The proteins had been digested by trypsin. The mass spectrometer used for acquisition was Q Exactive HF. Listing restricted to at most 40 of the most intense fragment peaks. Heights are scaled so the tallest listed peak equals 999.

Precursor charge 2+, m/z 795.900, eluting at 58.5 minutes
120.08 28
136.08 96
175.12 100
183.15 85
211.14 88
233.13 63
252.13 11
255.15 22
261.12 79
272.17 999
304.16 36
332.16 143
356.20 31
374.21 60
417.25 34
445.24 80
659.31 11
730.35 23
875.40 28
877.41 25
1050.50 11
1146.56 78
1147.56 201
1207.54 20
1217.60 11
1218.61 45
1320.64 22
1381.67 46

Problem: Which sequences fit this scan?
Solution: LPYAPTAFASAGGDPR
Certainty: secure, 99%

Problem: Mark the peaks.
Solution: 175.12 -> y1, 272.17 -> y2, 659.31 -> y7, 730.35 -> y8, 877.41 -> y9, 1146.56 -> y12, 1217.60 -> y13, 211.14 -> b2, 374.21 -> b3, 445.24 -> b4, 255.15 -> y2-NH3, 356.20 -> b3-H2O, 183.15 -> a2, 417.25 -> a4, 233.13 -> int. PY-CO, 261.12 -> int. PY, 332.16 -> int. PYA, 120.08 -> Imm-F, 136.08 -> Imm-Y

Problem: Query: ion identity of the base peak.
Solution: m/z 272.17 is assigned as y2, that is, the last 2 residues (PR), charge 1+.

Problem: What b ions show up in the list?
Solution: b2, b3 and b4.

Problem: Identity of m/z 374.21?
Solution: m/z 374.21, ion b3, the first 3 residues (LPY), charge 1+.